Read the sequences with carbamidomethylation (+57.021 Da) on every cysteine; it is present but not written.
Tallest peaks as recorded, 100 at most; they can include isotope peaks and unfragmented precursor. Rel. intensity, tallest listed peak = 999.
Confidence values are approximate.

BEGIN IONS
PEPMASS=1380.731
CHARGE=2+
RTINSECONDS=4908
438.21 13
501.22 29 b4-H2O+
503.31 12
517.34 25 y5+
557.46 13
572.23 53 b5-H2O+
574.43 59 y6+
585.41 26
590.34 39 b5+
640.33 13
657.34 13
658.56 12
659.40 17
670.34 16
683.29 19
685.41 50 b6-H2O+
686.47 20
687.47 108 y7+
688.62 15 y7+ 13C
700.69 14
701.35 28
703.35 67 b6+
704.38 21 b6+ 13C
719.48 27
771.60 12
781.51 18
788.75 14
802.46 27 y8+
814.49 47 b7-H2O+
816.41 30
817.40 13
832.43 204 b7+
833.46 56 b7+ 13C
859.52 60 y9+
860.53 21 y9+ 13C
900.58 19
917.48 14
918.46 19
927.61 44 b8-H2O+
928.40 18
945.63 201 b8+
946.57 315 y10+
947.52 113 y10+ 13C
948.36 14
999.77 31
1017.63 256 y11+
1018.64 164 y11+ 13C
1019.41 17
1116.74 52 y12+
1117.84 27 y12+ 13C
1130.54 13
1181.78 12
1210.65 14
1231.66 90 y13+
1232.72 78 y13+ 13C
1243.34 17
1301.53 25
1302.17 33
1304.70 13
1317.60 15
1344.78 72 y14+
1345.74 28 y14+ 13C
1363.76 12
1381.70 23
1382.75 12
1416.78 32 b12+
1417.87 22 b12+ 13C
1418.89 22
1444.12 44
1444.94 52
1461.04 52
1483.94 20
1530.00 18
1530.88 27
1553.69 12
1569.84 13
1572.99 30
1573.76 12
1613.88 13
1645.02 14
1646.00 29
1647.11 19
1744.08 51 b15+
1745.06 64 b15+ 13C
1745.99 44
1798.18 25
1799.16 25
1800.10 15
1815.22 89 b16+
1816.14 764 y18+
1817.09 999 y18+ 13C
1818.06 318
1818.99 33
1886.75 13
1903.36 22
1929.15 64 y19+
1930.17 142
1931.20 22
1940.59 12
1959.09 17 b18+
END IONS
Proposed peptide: EFIEALEIPFQVLDVASGDLGLSAAR (confidence 99%)
Matched intensity: 72%
Cleavages seen: 14 of 25
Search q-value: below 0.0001
Organism: Cutibacterium granulosum
Order not fixed by the main ion series: E1-A5, P9-V12, L22-R26

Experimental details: The sample was taken from Cutibacterium granulosum DSM 20700. Digestion enzyme: trypsin. Recorded with CID fragmentation (instrument: Orbitrap Fusion Lumos). MS2 resolution: low (0.5 m/z tolerance).